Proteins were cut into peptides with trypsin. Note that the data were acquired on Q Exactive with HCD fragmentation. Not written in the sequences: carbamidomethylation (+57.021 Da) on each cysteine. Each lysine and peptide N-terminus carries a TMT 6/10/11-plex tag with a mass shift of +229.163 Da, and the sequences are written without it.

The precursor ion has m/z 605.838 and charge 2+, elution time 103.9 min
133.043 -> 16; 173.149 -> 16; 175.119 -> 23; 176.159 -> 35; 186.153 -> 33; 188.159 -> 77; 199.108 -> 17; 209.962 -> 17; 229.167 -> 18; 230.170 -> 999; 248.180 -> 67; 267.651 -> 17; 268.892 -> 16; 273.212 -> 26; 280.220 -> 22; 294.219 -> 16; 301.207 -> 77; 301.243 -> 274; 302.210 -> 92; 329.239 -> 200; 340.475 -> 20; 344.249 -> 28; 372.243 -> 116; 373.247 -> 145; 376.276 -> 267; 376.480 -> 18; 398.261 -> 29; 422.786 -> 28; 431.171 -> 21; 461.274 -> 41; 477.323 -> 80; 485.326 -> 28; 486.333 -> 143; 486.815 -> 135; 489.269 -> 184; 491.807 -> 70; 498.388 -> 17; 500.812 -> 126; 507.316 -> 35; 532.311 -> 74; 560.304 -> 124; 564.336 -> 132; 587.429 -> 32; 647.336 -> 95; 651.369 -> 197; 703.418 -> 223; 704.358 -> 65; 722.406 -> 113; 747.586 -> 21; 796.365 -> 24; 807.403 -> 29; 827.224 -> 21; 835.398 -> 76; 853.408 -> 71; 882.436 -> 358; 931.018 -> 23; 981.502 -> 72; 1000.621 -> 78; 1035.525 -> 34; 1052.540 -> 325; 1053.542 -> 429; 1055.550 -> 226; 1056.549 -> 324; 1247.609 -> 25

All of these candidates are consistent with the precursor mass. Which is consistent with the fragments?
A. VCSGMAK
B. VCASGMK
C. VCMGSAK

B, VCASGMK.

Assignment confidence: 0.99
Assigned peaks: 133.04 is immonium C(cam) | 230.17 is cleaved tag | 301.24 is a1 | 329.24 is b1 | 376.28 is y1 | 461.27 is a2 | 489.27 is b2 | 507.32 is y2 | 532.31 is a3 | 560.30 is b3 | 564.34 is y3 | 647.34 is b4 | 651.37 is y4 | 704.36 is b5 | 722.41 is y5 | 807.40 is a6 | 835.40 is b6 | 882.44 is y6